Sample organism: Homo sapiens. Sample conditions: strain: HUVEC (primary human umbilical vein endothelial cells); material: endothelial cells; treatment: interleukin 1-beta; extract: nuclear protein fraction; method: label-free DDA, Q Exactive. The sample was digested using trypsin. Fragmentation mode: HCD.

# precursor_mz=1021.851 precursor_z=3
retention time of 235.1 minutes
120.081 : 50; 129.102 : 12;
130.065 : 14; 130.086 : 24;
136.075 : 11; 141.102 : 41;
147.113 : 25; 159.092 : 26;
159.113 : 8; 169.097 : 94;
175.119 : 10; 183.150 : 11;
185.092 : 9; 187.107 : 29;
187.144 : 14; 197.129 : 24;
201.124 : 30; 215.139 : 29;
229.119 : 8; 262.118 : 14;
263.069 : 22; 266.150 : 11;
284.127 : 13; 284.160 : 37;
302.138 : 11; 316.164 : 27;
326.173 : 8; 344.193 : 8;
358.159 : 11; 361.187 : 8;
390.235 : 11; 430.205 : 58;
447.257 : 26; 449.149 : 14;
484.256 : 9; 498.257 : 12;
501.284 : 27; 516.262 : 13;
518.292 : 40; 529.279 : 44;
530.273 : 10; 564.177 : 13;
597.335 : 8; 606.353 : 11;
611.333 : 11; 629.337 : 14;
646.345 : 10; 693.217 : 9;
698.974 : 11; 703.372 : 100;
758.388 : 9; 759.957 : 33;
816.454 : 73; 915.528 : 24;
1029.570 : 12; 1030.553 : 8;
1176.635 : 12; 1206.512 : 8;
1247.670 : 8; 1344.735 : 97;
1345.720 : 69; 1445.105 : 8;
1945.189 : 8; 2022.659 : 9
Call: LTSVDLEDWM[Oxidation]DVSLVPAFNVLGQAGSGVK
Reliability: confident
Modifications: oxidation on M10
Calculated monoisotopic mass: 3062.5271 Da
Explained intensity: 77%
Backbone bonds with an ion: 16 of 28
Precursor neutral mass: 3062.531 Da
Annotation:
120.081 imm. F
129.102 y1-H2O
130.086 y1-NH3
141.102 int(PA-CO)
147.113 y1
159.092 imm. W
169.097 int(PA)
187.107 y4-NH3^2
187.144 a2
197.129 b2-H2O
201.124 int(SL)
215.139 b2
229.119 int(DL)
262.118 int(FN)
263.069 int(M[Oxidation]D)
284.160 b3-H2O
316.164 int(PAF)
358.159 int(DLE)
361.187 int(FNV)
390.235 y4
430.205 int(PAFN)
447.257 y5
449.149 int(DWM[Oxidation])
498.257 b5-H2O
516.262 b5
518.292 y6
529.279 int(PAFNV)
564.177 int(DWM[Oxidation]D)
611.333 b6-H2O
629.337 y7-NH3
646.345 y7
703.372 y8
758.388 b7
816.454 y9
915.528 y10
1029.570 y11
1176.635 y12
1206.512 b10
1247.670 y13
1344.735 y14